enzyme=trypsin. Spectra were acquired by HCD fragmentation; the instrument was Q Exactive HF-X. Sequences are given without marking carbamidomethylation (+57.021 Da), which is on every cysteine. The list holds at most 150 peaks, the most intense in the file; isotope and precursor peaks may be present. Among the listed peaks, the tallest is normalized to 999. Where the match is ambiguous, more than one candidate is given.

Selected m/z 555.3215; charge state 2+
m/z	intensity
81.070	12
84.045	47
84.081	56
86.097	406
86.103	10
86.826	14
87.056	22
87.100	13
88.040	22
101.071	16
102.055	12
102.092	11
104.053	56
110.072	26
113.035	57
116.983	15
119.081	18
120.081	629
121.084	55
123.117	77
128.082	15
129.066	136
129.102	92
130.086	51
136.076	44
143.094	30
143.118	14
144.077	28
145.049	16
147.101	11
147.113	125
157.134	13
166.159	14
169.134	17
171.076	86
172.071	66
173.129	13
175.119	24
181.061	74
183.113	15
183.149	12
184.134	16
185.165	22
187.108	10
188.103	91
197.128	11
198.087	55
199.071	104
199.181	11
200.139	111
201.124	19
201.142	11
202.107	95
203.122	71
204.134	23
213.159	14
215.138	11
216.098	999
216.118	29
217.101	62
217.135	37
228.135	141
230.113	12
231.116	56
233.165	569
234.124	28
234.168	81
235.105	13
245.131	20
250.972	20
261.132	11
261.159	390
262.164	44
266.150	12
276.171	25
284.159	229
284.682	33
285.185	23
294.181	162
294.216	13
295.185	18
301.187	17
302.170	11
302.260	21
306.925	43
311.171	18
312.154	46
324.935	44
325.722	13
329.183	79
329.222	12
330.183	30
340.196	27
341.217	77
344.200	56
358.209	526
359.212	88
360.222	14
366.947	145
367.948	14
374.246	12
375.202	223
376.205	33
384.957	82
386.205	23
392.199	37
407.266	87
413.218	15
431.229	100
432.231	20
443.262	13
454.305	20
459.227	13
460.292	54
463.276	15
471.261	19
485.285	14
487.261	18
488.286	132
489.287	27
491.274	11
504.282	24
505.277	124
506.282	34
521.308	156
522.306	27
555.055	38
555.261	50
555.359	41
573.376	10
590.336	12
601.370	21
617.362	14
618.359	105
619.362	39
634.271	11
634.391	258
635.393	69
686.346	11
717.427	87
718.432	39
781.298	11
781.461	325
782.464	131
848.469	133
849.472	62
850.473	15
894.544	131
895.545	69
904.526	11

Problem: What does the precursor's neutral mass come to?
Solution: The neutral mass is 1108.628 Da, from (m/z − 1.00728) × 2.

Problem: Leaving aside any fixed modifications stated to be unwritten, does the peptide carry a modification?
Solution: No, nothing to report.

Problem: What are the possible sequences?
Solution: TNIFINLFK
Confidence: confident

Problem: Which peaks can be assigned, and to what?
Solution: imm. K-NH3 = 84.081; imm. L/I = 86.097; imm. N = 87.056; imm. F = 120.081; imm. F 13C = 121.084; y1-H2O = 129.102; y1-NH3 = 130.086; y1 = 147.113; a2 = 188.103; b2-H2O = 198.087; b2-NH3 = 199.071; internal NI-CO = 200.139; internal NI-CO 13C = 201.142; b2 = 216.098; b2 13C = 217.101; internal NI = 228.135; y4²⁺ = 261.159; y2-H2O = 276.171; y2 = 294.181; y2 13C = 295.185; a3 = 301.187; b3-H2O = 311.171; b3-NH3 = 312.154; b3 = 329.183; b3 13C = 330.183; internal INL = 341.217; internal IFI = 374.246; internal NIF = 375.202; internal NIF 13C = 376.205; y3 = 407.266; b4-NH3 = 459.227; internal NIFI = 488.286; internal NIFI 13C = 489.287; y4-NH3 = 504.282; y4 = 521.308; y4 13C = 522.306; y5-NH3 = 617.362; y5 = 634.391; y5 13C = 635.393; b6-NH3 = 686.346; y6 = 781.461; y6 13C = 782.464; y7 = 894.544; y7 13C = 895.545